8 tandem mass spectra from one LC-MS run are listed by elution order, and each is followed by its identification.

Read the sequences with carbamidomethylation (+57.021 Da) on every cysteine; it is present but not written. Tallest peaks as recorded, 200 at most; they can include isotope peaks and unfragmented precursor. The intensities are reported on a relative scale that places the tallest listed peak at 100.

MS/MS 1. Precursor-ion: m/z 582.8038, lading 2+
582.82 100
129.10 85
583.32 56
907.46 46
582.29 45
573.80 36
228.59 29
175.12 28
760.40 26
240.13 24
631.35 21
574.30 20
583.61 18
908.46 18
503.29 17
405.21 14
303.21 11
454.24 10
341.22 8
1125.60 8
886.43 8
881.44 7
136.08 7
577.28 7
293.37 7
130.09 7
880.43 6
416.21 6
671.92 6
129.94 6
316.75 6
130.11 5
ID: EKFEQAEKR, probability 99%
Species: Homo sapiens
Measured neutral mass: 1163.593 Da
Order not fixed by the main ion series: E1-K2, A6-E7
Fragment ions:
mz,ion
175.12,y1
303.21,y2
503.29,y4
631.35,y5
760.40,y6
907.46,y7
454.24,y7++
405.21,b3
240.13,b2-H2O
573.80,p-H2O++
574.30,p-H2O++ iso1
908.46,y7 iso1

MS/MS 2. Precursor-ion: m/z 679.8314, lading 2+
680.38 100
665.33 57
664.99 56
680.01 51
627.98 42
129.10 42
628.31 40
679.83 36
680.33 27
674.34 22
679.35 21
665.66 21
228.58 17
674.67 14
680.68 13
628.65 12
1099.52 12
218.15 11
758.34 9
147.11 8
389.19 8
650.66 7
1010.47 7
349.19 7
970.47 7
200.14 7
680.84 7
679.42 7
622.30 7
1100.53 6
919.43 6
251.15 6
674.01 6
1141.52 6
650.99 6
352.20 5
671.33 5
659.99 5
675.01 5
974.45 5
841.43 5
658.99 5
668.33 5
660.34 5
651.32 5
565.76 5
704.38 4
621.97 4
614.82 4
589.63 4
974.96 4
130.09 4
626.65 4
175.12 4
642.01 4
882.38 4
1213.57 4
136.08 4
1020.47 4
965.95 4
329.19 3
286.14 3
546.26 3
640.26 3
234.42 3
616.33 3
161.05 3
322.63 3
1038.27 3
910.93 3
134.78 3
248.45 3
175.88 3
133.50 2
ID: MKEEHQQVMAK, probability 90%
Species: Homo sapiens
Measured neutral mass: 1357.648 Da
Order not fixed by the main ion series: M1-K2, Q6-V8
Fragment ions:
mz,ion
147.11,y1
218.15,y2
349.19,y3
704.38,y6
841.43,y7
970.47,y8
1099.52,y9
389.19,b3
1010.47,b8
1141.52,b9
129.10,y1-H2O
130.09,y1-NH3
200.14,y2-H2O
679.83,p++
680.33,p++ iso1
680.84,p++ iso2
1100.53,y9 iso1

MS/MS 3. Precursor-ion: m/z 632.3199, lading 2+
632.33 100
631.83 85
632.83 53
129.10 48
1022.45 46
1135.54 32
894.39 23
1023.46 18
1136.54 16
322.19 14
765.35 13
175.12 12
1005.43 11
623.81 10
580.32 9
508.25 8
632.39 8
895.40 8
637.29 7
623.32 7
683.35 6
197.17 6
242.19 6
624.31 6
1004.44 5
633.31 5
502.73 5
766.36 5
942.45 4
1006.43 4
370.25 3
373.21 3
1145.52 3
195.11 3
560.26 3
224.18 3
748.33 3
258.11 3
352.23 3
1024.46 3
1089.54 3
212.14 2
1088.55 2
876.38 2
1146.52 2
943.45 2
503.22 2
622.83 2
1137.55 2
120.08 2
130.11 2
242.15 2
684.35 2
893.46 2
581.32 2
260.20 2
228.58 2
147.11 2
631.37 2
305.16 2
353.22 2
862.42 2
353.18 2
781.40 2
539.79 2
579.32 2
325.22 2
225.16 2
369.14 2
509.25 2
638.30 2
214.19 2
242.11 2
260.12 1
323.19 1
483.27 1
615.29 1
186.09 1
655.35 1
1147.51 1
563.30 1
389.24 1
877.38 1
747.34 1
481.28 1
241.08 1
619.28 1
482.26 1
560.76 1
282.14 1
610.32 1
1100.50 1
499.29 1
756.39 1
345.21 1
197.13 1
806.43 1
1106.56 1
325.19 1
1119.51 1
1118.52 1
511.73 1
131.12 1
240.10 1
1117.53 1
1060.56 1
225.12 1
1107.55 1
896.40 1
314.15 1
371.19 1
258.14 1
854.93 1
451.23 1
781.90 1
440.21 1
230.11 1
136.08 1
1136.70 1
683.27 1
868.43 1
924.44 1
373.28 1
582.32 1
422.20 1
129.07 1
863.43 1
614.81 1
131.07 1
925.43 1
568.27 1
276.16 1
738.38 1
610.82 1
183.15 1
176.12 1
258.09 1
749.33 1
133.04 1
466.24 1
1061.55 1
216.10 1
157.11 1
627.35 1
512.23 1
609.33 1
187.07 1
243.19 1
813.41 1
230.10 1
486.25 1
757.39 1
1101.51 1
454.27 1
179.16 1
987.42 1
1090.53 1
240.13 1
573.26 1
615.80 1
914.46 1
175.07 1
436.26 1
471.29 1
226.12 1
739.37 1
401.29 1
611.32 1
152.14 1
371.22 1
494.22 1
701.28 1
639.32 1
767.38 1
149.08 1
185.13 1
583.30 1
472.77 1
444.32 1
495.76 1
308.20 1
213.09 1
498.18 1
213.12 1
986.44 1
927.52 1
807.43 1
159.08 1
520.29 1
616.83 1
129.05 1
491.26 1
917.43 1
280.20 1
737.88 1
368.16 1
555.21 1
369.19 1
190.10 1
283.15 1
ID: KLQEQEGEFR, probability 99%
Species: Homo sapiens
Measured neutral mass: 1262.625 Da
Order not fixed by the main ion series: none
Fragment ions:
mz,ion
175.12,y1
322.19,y2
451.23,y3
508.25,y4
637.29,y5
765.35,y6
894.39,y7
1022.45,y8
511.73,y8++
1135.54,y9
568.27,y9++
242.19,b2
370.25,b3
499.29,b4
627.35,b5
756.39,b6
813.41,b7
942.45,b8
157.11,y1-H2O
305.16,y2-NH3
619.28,y5-H2O
747.34,y6-H2O
748.33,y6-NH3
876.38,y7-H2O
1004.44,y8-H2O
1005.43,y8-NH3
502.73,y8-H2O++
1117.53,y9-H2O
1118.52,y9-NH3
224.18,b2-H2O
225.16,b2-NH3
352.23,b3-H2O
353.22,b3-NH3
481.28,b4-H2O
482.26,b4-NH3
609.33,b5-H2O
610.32,b5-NH3
738.38,b6-H2O
739.37,b6-NH3
924.44,b8-H2O
214.19,a2
471.29,a4
914.46,a8
623.32,p-H2O++
623.81,p-NH3++
159.08,int. EG-CO
187.07,int. EG
230.11,int. QE-CO
240.10,int. QE-H2O
242.15,int. LQ
258.11,int. QE
353.18,int. LQE-H2O
371.19,int. LQE
120.08,immonium F
176.12,y1 iso1
243.19,b2 iso1
323.19,y2 iso1
503.22,y8-H2O++ iso1
509.25,y4 iso1
512.23,y8++ iso1
611.32,b5-NH3 iso1
624.31,p-NH3++ iso1
638.30,y5 iso1
749.33,y6-NH3 iso1
757.39,b6 iso1
766.36,y6 iso1
877.38,y7-H2O iso1
895.40,y7 iso1
896.40,y7 iso2
925.43,b8-H2O iso1
943.45,b8 iso1
1006.43,y8-NH3 iso1
1023.46,y8 iso1
1024.46,y8 iso2
1136.54,y9 iso1
1137.55,y9 iso2

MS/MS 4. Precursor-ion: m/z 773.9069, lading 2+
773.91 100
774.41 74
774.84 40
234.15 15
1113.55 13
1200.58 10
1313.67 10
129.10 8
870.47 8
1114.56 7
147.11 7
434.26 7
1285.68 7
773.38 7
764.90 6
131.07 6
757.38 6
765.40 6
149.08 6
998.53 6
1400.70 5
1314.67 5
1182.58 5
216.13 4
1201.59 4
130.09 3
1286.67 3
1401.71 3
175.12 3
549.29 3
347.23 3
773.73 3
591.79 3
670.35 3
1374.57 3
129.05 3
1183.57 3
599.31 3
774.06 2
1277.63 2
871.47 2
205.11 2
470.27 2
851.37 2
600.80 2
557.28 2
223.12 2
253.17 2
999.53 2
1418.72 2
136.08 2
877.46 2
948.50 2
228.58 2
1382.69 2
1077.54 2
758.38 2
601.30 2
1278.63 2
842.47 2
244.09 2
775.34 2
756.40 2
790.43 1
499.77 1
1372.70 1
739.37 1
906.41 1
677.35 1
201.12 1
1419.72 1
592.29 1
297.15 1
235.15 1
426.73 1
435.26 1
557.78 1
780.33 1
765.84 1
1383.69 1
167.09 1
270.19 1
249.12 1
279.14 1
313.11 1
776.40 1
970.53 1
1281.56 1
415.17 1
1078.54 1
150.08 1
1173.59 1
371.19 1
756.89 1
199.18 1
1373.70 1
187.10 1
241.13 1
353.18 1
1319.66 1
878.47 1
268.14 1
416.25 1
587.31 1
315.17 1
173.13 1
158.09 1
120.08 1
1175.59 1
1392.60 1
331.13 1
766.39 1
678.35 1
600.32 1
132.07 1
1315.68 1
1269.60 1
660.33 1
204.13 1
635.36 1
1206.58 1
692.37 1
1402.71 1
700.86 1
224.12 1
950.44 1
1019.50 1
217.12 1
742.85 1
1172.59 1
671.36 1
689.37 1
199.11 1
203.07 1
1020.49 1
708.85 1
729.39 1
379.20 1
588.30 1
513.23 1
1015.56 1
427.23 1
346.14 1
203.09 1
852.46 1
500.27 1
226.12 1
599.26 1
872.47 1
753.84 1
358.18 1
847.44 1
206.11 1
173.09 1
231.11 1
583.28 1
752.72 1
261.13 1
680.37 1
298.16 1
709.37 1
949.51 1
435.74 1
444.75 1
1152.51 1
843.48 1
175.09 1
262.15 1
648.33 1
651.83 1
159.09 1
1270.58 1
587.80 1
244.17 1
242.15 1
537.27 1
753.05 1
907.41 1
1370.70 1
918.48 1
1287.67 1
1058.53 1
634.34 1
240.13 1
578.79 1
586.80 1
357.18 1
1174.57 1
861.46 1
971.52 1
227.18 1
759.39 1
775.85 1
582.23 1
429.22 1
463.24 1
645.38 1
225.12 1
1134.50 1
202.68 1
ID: LRAEEASLQDSLSK, probability 99%
Measured neutral mass: 1545.799 Da
Order not fixed by the main ion series: L1-R2
Fragment ions:
mz,ion
147.11,y1
234.15,y2
347.23,y3
434.26,y4
549.29,y5
677.35,y6
790.43,y7
877.46,y8
948.50,y9
1077.54,y10
1206.58,y11
1277.63,y12
270.19,b2
470.27,b4
599.31,b5
670.35,b6
757.38,b7
379.20,b7++
870.47,b8
435.74,b8++
998.53,b9
499.77,b9++
1113.55,b10
557.28,b10++
1200.58,b11
600.80,b11++
1313.67,b12
1400.70,b13
700.86,b13++
129.10,y1-H2O
130.09,y1-NH3
216.13,y2-H2O
217.12,y2-NH3
416.25,y4-H2O
708.85,y13-NH3++
253.17,b2-NH3
739.37,b7-H2O
852.46,b8-H2O
426.73,b8-H2O++
1182.58,b11-H2O
591.79,b11-H2O++
648.33,b12-H2O++
1382.69,b13-H2O
729.39,a7
842.47,a8
970.53,a9
1172.59,a11
1285.68,a12
764.90,p-H2O++
773.91,p++
173.13,int. SL-CO
201.12,int. SL
203.07,int. DS
242.15,int. LQ
244.09,int. QD
313.11,int. QDS-H2O
331.13,int. QDS
357.18,int. LQD
235.15,y2 iso1
427.23,b8-H2O++ iso1
435.26,y4 iso1
500.27,b9++ iso1
557.78,b10++ iso1
592.29,b11-H2O++ iso1
600.32,b5 iso1
601.30,b11++ iso1
671.36,b6 iso1
678.35,y6 iso1
758.38,b7 iso1
759.39,b7 iso2
765.40,p-H2O++ iso1
774.41,p++ iso1
871.47,b8 iso1
872.47,b8 iso2
878.47,y8 iso1
949.51,y9 iso1
999.53,b9 iso1
1078.54,y10 iso1
1114.56,b10 iso1
1173.59,a11 iso1
1183.57,b11-H2O iso1
1201.59,b11 iso1
1278.63,y12 iso1
1286.67,a12 iso1
1287.67,a12 iso2
1314.67,b12 iso1
1315.68,b12 iso2
1383.69,b13-H2O iso1
1401.71,b13 iso1
1402.71,b13 iso2

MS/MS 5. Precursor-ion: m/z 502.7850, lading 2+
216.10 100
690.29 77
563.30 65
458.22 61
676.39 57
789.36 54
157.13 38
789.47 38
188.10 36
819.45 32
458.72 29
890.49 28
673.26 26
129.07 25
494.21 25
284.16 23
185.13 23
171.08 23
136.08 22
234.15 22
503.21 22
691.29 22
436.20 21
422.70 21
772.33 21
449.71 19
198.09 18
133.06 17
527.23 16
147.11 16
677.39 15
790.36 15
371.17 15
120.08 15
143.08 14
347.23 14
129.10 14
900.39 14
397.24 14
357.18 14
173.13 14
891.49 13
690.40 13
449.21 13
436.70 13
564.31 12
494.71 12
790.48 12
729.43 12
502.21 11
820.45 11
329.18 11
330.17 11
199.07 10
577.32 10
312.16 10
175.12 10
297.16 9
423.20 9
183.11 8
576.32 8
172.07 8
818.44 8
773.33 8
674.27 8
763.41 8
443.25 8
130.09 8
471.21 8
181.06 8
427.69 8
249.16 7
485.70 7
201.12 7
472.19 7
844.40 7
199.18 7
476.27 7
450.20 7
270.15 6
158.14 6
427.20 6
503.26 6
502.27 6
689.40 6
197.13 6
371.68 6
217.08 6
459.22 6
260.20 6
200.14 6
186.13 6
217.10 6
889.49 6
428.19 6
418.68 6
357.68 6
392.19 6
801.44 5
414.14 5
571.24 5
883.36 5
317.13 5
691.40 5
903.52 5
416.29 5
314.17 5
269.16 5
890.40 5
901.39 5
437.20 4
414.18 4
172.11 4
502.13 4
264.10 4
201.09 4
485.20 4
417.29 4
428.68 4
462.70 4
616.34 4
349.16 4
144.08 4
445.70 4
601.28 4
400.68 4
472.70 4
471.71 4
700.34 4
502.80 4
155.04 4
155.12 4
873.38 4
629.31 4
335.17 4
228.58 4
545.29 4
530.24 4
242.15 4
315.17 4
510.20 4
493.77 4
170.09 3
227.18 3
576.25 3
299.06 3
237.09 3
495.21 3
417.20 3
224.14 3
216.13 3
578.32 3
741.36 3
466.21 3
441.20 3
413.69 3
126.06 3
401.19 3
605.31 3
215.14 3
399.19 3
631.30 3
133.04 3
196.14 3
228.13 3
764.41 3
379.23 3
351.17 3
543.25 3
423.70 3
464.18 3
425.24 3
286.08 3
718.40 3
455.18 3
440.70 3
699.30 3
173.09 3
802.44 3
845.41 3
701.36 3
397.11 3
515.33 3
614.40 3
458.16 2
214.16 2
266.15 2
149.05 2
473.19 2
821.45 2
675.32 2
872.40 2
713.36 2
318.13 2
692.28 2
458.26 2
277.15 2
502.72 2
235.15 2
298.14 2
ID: TNIISELSK, probability 99%
Species: Homo sapiens
Measured neutral mass: 1003.555 Da
Order not fixed by the main ion series: none
Fragment ions:
mz,ion
147.11,y1
234.15,y2
347.23,y3
476.27,y4
563.30,y5
676.39,y6
789.47,y7
903.52,y8
216.10,b2
329.18,b3
129.10,y1-H2O
130.09,y1-NH3
216.13,y2-H2O
458.26,y4-H2O
545.29,y5-H2O
198.09,b2-H2O
199.07,b2-NH3
312.16,b3-NH3
425.24,b4-NH3
188.10,a2
330.17,int. ISE
417.20,int. SELS
443.25,int. IISE
217.10,b2 iso1
235.15,y2 iso1
564.31,y5 iso1
677.39,y6 iso1
790.48,y7 iso1

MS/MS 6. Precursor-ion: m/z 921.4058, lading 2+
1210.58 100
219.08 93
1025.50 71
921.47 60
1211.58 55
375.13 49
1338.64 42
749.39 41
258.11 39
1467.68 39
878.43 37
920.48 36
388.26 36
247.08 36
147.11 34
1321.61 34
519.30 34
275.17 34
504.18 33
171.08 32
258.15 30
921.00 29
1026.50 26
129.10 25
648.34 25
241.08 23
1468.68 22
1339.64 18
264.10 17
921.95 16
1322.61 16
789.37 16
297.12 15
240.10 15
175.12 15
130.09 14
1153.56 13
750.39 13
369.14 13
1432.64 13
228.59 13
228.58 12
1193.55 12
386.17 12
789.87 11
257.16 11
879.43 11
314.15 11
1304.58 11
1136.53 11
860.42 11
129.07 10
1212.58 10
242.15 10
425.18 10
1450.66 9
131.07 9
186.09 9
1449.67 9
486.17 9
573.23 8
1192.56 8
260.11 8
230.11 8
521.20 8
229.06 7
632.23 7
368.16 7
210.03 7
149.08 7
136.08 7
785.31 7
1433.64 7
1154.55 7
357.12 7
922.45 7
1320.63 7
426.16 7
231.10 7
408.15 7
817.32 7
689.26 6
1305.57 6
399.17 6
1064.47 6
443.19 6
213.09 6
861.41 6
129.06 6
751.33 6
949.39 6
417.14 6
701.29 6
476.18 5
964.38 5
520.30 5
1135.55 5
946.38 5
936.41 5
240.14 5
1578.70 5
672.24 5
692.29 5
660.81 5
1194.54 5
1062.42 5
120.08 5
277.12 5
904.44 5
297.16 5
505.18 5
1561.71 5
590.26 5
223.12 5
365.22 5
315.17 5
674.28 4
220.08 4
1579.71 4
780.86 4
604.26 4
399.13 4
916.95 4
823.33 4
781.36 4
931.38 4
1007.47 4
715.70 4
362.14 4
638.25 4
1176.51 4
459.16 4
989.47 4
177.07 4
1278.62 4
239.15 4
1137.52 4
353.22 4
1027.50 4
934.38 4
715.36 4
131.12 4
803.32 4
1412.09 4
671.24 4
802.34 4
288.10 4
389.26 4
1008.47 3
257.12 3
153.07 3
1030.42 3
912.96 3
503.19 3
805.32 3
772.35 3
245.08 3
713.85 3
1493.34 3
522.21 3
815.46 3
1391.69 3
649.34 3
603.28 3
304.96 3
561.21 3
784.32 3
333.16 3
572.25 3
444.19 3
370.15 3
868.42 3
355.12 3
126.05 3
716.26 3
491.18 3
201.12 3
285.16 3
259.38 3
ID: DMQEQGQFETEMLQK, probability 99%
Species: Homo sapiens
Measured neutral mass: 1840.797 Da
Order not fixed by the main ion series: D1-M2
Fragment ions:
mz,ion
147.11,y1
275.17,y2
388.26,y3
519.30,y4
648.34,y5
749.39,y6
878.43,y7
1025.50,y8
1153.56,y9
1210.58,y10
1338.64,y11
1467.68,y12
247.08,b2
375.13,b3
504.18,b4
632.23,b5
689.26,b6
817.32,b7
964.38,b8
129.10,y1-H2O
130.09,y1-NH3
257.16,y2-H2O
258.15,y2-NH3
860.42,y7-H2O
861.41,y7-NH3
1135.55,y9-H2O
1136.53,y9-NH3
1192.56,y10-H2O
1193.55,y10-NH3
1320.63,y11-H2O
1321.61,y11-NH3
660.81,y11-H2O++
1449.67,y12-H2O
1450.66,y12-NH3
1578.70,y13-NH3
789.37,y13-H2O++
229.06,b2-H2O
357.12,b3-H2O
486.17,b4-H2O
671.24,b6-H2O
672.24,b6-NH3
946.38,b8-H2O
219.08,a2
476.18,a4
186.09,int. QG
213.09,int. ET-H2O
230.11,int. QE-CO
231.10,int. ET
240.10,int. QE-H2O
242.15,int. LQ
258.11,int. QE
260.11,int. MQ
277.12,int. FE
314.15,int. QGQ
333.16,int. GQF
362.14,int. TEM
368.16,int. QEQ-H2O
386.17,int. QEQ
443.19,int. QEQG
491.18,int. ETEM
120.08,immonium F
220.08,a2 iso1
389.26,y3 iso1
444.19,int. QEQG iso1
505.18,b4 iso1
520.30,y4 iso1
649.34,y5 iso1
750.39,y6 iso1
789.87,y13-H2O++ iso1
879.43,y7 iso1
1026.50,y8 iso1
1027.50,y8 iso2
1154.55,y9 iso1
1211.58,y10 iso1
1212.58,y10 iso2
1322.61,y11-NH3 iso1
1339.64,y11 iso1
1468.68,y12 iso1
1579.71,y13-NH3 iso1

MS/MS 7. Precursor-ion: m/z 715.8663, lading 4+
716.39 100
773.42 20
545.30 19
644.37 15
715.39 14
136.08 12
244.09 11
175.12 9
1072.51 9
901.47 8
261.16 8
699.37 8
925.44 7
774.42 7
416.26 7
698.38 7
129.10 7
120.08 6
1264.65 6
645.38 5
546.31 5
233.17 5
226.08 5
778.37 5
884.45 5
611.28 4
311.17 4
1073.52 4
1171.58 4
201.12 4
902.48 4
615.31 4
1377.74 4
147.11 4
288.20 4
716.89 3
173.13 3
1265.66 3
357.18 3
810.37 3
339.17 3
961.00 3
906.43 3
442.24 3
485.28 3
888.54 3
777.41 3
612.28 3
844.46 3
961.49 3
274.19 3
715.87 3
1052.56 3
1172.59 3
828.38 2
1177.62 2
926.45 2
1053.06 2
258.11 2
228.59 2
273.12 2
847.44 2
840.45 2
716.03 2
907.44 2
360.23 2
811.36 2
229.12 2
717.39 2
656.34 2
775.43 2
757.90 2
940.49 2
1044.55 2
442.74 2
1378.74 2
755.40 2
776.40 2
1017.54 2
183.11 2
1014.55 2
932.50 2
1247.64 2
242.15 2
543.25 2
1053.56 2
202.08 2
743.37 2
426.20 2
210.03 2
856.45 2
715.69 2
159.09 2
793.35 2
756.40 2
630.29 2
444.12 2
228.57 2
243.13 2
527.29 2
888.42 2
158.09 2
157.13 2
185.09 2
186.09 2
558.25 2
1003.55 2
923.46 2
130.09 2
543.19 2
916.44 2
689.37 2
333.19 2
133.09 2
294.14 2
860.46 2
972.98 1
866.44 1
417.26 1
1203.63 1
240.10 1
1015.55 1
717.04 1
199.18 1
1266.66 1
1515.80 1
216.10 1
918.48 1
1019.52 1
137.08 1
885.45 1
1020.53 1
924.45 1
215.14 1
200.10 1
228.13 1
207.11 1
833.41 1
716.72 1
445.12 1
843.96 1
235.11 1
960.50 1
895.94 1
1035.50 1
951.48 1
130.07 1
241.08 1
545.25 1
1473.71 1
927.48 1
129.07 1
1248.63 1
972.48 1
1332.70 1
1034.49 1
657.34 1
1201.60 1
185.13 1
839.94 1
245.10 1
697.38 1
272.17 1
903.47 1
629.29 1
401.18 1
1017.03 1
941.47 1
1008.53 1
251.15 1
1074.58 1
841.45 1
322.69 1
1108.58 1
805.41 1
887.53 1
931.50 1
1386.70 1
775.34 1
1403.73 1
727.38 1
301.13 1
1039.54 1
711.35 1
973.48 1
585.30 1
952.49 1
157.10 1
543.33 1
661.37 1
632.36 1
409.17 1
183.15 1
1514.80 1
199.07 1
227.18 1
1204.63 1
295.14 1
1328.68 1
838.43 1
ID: ENISNAQALLEYHLSYLQEVEQLR, probability 99%
Species: Homo sapiens
Measured neutral mass: 2859.436 Da
Order not fixed by the main ion series: E1-N2, S4-N5, L10-Y12
Fragment ions:
mz,ion
175.12,y1
288.20,y2
416.26,y3
545.30,y4
644.37,y5
322.69,y5++
773.42,y6
901.47,y7
1014.55,y8
1177.62,y9
1264.65,y10
1377.74,y11
689.37,y11++
1514.80,y12
757.90,y12++
960.50,y15++
1017.03,y16++
1052.56,y17++
244.09,b2
357.18,b3
558.25,b5
629.29,b6
828.38,b8
941.47,b9
158.09,y1-NH3
527.29,y4-H2O
755.40,y6-H2O
884.45,y7-NH3
442.24,y7-H2O++
1247.64,y10-NH3
951.48,y15-H2O++
1008.53,y16-NH3++
226.08,b2-H2O
339.17,b3-H2O
426.20,b4-H2O
611.28,b6-H2O
810.37,b8-H2O
811.36,b8-NH3
923.46,b9-H2O
924.45,b9-NH3
833.41,b15-H2O++
216.10,a2
715.87,p++++
157.13,int. AL-CO
173.13,int. IS-CO
183.11,int. IS-H2O
185.13,int. AL
186.09,int. NA
199.18,int. LL-CO
200.10,int. AQ
201.12,int. IS
202.08,int. SN
215.14,int. LE-CO
227.18,int. LL
228.13,int. NI
229.12,int. EV
240.10,int. QE-H2O
242.15,int. LQ
243.13,int. LE
251.15,int. HL
258.11,int. QE
273.12,int. SNA
301.13,int. YH
401.18,int. SNAQ
543.25,int. LEYH
136.08,immonium Y
137.08,immonium Y iso1
245.10,b2 iso1
417.26,y3 iso1
442.74,y7-H2O++ iso1
546.31,y4 iso1
645.38,y5 iso1
756.40,y6-H2O iso1
774.42,y6 iso1
885.45,y7-NH3 iso1
902.48,y7 iso1
1015.55,y8 iso1
1017.54,y16++ iso1
1053.06,y17++ iso1
1053.56,y17++ iso2
1265.66,y10 iso1
1266.66,y10 iso2
1378.74,y11 iso1
1515.80,y12 iso1

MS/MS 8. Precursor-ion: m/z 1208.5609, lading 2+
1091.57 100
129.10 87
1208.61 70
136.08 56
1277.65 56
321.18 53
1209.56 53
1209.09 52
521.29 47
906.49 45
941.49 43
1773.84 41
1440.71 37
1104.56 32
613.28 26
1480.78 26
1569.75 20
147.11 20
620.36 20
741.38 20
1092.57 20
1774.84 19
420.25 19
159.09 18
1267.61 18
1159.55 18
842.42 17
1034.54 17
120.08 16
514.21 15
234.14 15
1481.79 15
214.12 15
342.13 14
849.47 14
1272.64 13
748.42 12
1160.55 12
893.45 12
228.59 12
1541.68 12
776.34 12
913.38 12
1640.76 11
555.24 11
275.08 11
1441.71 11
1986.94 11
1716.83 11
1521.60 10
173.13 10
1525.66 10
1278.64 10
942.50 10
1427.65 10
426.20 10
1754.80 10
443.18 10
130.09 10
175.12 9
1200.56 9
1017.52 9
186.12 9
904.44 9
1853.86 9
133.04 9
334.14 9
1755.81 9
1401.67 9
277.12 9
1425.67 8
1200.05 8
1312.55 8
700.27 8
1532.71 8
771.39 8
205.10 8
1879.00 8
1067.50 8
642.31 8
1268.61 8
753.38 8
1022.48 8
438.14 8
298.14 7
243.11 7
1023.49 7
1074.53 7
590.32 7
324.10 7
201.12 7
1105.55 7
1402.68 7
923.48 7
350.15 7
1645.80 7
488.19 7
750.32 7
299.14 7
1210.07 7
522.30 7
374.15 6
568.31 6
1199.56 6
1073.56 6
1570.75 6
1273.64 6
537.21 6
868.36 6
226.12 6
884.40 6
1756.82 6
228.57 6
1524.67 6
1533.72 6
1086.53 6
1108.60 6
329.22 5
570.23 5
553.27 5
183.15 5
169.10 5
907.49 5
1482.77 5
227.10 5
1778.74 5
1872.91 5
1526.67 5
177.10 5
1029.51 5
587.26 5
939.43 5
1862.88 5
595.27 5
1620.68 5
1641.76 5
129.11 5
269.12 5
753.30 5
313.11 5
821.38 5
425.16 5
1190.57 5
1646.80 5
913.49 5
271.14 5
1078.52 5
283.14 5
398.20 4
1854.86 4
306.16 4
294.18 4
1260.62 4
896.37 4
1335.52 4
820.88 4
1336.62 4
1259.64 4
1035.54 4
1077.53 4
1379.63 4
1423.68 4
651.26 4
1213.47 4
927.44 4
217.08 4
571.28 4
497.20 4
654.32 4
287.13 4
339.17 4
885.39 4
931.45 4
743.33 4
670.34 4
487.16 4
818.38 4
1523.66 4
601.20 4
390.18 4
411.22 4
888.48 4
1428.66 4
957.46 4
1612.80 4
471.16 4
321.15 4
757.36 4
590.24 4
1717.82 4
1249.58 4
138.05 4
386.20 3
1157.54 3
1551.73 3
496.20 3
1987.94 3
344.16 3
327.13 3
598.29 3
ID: [Gln->pyro-Glu]-QNSLESELMELHETMASLQSR, probability 90%
Species: Homo sapiens
Measured neutral mass: 2415.107 Da
Order not fixed by the main ion series: Q1-S3, S6-E7, T14-A16, S17-S20
Fragment ions:
mz,ion
175.12,y1
590.32,y5
893.45,y8
1022.48,y9
1159.55,y10
1272.64,y11
1401.67,y12
1532.71,y13
1645.80,y14
931.45,y16++
313.11,b3
426.20,b4
555.24,b5
884.40,b8
1523.66,b13
571.28,y10-H2O++
753.30,b7-H2O
398.20,a4
1199.56,p-H2O++
1023.49,y9 iso1
1160.55,y10 iso1
1200.05,p-H2O++ iso1
1200.56,p-H2O++ iso2
1273.64,y11 iso1
1402.68,y12 iso1
1524.67,b13 iso1
1525.66,b13 iso2
1526.67,b13 iso3
1533.72,y13 iso1
1646.80,y14 iso1

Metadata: Biological source: Homo sapiens. Experimental condition: material: stress granule immunoprecipitate; genotype: FUS wild type; treatment: anti-GFP pull-down (GFP-G3BP1); stress: sodium arsenite 0.5 mM. The protein sample was treated with trypsin for digestion. The fragmentation method was HCD, and the measurements were made on Orbitrap Exploris 480.